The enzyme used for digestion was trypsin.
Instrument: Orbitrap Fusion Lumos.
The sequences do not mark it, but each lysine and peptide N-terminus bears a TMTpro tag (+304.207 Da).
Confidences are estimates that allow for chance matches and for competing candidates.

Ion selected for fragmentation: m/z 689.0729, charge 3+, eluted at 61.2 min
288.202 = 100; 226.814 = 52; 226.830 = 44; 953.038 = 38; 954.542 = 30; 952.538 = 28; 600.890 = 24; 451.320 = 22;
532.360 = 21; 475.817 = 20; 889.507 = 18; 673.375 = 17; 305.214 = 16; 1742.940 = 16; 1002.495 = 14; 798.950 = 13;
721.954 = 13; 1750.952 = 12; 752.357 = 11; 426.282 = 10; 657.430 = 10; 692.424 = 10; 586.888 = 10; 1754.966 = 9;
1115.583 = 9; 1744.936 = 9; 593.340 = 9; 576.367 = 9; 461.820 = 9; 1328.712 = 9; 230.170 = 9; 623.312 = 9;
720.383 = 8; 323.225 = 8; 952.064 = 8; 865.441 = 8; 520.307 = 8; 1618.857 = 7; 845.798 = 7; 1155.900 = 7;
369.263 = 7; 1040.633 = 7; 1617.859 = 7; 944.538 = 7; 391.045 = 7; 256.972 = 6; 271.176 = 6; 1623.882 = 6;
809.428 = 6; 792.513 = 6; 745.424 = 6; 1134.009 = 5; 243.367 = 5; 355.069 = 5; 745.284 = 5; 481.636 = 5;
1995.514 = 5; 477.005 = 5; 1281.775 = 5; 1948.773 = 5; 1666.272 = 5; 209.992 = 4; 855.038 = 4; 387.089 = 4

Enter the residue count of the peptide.
Residue count: 12.

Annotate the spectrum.
288.202 y2, 623.312 y5, 752.357 y6, 865.441 y7, 1002.495 y8, 1115.583 y9, 369.263 b1++, 426.282 b2++, 475.817 b3++, 532.360 b4++, 600.890 b5++, 657.430 b6++, 721.954 b7++, 889.507 b10++, 271.176 y2-NH3, 305.214 whole tag

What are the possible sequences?
1) KNVLHLEYGDIR [very strong, 99%]

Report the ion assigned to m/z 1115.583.
What appears at m/z 1115.583 is y9, namely the last 9 residues (LHLEYGDIR), charge 1+.

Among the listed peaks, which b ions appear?
b1, b2, b3, b4, b5, b6, b7 and b10.

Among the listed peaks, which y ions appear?
y2, y5, y6, y7, y8 and y9.

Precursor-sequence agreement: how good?
Error in ppm: -0.4 (calculated m/z 689.0732).